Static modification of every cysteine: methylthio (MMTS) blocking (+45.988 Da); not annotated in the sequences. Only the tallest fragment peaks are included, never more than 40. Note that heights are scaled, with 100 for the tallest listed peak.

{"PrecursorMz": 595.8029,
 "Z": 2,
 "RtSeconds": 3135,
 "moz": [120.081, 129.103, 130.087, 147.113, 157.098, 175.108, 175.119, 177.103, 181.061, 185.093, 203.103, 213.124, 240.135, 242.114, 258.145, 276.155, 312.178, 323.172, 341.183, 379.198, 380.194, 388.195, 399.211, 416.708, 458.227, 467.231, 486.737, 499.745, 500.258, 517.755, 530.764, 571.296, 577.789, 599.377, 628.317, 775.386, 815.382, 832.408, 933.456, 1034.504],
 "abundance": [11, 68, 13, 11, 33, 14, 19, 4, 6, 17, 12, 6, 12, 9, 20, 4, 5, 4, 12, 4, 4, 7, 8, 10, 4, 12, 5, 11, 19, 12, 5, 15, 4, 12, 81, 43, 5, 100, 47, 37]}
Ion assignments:
175.119  y1
312.178  y2
399.211  y3
500.258  y4
571.296  y5
628.317  y6
775.386  y7
388.195  y7²⁺
832.408  y8
416.708  y8²⁺
933.456  y9
467.231  y9²⁺
1034.504  y10
517.755  y10²⁺
157.098  b2
258.145  b3
815.382  y8-NH3
458.227  y9-H2O²⁺
240.135  b3-H2O
341.183  b4-H2O
129.103  a2
175.108  int(TT-CO)
185.093  int(TT-H2O)
203.103  int(TT)
120.081  imm F
Matches:
- GVTTGFGATSHR 90%
Calculated monoisotopic mass: 1189.5840 Da
Precursor mass error: +6.1 ppm
Matched intensity: 86%
Cleavages seen: 10 of 11
Termini: one end was not made by the enzyme
Order taken from the database: G1-V2

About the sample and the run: Organism: Arabidopsis thaliana. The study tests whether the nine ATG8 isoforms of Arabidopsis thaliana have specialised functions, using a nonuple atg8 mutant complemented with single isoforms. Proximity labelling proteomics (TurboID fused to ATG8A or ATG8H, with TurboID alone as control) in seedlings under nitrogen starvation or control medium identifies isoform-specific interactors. Experimental condition: strain: Col-0; material: seedlings, 7-day-old; extract: streptavidin pull-down of biotinylated proteins, on-bead trypsin digest. The digesting enzyme was trypsin. Mass spectrometer: Orbitrap Exploris 480. Fragmentation method: HCD.